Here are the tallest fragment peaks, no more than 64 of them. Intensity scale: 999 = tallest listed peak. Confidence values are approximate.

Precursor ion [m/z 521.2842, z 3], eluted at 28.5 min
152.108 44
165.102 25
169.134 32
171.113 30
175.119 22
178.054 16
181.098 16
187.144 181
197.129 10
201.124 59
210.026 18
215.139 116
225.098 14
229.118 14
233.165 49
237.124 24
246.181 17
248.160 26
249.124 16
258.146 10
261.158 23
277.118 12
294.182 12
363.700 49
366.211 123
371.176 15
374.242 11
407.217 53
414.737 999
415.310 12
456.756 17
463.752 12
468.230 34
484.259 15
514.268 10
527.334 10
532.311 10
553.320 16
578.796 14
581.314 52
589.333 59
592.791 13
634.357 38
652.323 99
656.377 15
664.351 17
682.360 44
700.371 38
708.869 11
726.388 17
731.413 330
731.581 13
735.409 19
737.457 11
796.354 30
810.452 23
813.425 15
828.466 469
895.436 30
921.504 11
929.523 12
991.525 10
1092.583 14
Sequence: VTYVDRKELPGER 75%
Fragment assignments: 175.119 y1 | 181.098 y3 2+ | 201.124 b2 | 258.146 internal-KE | 414.737 y7 2+ | 527.334 internal-RKEL | 553.320 y5-H2O | 682.360 y6-H2O | 700.371 y6 | 810.452 y7-H2O | 828.466 y7 | 991.525 b8

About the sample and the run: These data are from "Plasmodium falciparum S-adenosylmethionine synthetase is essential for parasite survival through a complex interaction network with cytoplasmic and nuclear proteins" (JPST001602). Experimental condition: organism: Plasmodium falciparum; strain: NF54; extract: streptavidin pull-down of biotinylated proteins; method: nanoLC-MS/MS Orbitrap Exploris 480 DDA positive mode. Proteolysis: trypsin. Precursor fragmentation: HCD.